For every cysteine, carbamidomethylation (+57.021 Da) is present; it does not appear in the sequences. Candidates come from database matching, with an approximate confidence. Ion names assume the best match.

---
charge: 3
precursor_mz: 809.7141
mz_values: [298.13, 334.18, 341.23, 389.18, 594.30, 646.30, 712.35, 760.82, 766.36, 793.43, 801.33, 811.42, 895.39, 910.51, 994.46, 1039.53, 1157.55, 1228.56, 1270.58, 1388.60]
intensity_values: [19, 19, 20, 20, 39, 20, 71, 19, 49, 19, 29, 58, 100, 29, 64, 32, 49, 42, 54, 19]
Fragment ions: {"y5": 594.30, "y7 +GD": 766.36, "y8 +E": 895.39, "y9 +V": 994.46, "y11 +AY": 1228.56, "y12 +C": 1388.60, "b7": 712.35, "b8 +V": 811.42, "b9 +V": 910.51, "b10 +E": 1039.53, "b12 +CA": 1270.58, "b8-H2O": 793.43, "int. AYV": 334.18}
Suggested sequence: [Dimethyl]-ALQGEQGVVECAYVEGDGQYAR, 0.40
Measured neutral mass: 2426.120 Da

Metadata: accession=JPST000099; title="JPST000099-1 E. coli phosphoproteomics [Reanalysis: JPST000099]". The origin of the sample is Escherichia coli. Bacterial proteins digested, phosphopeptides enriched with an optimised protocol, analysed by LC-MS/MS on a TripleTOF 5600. Recorded for this sample: extract: phosphopeptide enrichment. Digestion: trypsin. Mass spectrometer used: TripleTOF 5600.